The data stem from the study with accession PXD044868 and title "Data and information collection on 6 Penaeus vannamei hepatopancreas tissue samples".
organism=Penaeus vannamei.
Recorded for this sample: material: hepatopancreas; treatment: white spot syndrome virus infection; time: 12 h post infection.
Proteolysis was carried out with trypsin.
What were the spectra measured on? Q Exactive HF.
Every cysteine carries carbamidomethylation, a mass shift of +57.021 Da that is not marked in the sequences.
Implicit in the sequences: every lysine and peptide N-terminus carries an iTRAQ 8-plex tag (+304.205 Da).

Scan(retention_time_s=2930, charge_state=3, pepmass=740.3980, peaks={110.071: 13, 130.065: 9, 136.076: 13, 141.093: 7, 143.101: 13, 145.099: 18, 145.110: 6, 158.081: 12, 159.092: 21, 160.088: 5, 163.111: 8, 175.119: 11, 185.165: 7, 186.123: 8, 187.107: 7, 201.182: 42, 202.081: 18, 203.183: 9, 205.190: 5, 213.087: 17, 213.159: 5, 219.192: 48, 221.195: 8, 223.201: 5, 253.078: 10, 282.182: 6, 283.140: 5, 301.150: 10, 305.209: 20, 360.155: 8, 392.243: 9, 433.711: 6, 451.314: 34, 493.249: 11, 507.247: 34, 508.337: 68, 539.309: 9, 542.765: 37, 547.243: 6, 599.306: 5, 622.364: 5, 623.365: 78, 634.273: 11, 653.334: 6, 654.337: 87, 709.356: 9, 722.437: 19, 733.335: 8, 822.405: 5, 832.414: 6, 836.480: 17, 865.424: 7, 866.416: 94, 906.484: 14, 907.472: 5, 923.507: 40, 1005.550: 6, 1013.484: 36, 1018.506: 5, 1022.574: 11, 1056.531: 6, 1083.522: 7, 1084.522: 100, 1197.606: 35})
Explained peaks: 1084.522 = b7; 866.416 = b5; 654.337 = b3; 623.365 = y3; 508.337 = y2; 923.507 = y6; 1013.484 = b6; 1197.606 = b8; 451.314 = y1; 305.209 = cleaved tag; 722.437 = y4; 202.081 = int(SN); 836.480 = y5; 213.087 = int(DP); 906.484 = y6-NH3; 1022.574 = y7; 301.150 = int(VSN); 392.243 = b1; 539.309 = b2; 360.155 = int(FDP); 187.107 = int(VS); 185.165 = int(LV-CO); 1005.550 = y7-NH3; 1056.531 = a7; 213.159 = int(LV); 283.140 = int(VSN-H2O)
Interpretation: SFDPDFALVSNVDGK
Estimated confidence: 99%
Other possibilities: none
Chemical formula: C86[13C]14H155N23[15N]2O31
Precursor mass error: -0.4 ppm
Matched intensity: 63%
Bond coverage: 13 of 14
Protein: Dynein heavy chain, cytoplasmic (C7M84_025389, A0A3R7PSP3)
Position in protein: 4235-4249
Organism: Penaeus vannamei
Measured neutral mass: 2218.172 Da
Residues the ladder does not order: P4-D5